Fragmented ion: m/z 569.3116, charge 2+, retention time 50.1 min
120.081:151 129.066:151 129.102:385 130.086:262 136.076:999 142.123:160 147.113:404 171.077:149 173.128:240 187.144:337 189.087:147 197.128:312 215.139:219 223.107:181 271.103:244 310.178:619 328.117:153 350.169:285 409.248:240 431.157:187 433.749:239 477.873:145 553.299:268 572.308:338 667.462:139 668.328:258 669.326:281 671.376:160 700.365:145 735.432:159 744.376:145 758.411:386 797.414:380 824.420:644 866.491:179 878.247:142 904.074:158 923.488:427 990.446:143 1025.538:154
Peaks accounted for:
147.113: y1 +K
310.178: y2 +Y
409.248: y3 +V
553.299: y5 +GS
668.328: y6 +D
824.420: y8 +GV
923.488: y9 +V
215.139: b2 +IT
129.102: y1-H2O
130.086: y1-NH3
197.128: b2-H2O
187.144: a2
136.076: immonium Y
Possible peptides:
1) ITVGVDGSVYK [very high, 99%]
Mods: none; Formula: C51H84N12O17; Calculated mass: 1136.6077 Da; Precursor mass error: +0.8 ppm; Bonds covered: 7 of 10; From protein: Hexokinase-4 (Gck, P52792); Residues: 404-414; Taxon: Mus musculus; Measured neutral mass: 1136.609 Da; Residues the ladder does not order: I1-T2, G4-V5, G7-S8

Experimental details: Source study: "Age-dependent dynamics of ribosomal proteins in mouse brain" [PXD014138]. The material is from Mus musculus. Sample details: strain: CD-1 IGS. Proteins were cut into peptides with trypsin. The experiment used Orbitrap Fusion as its mass spectrometer.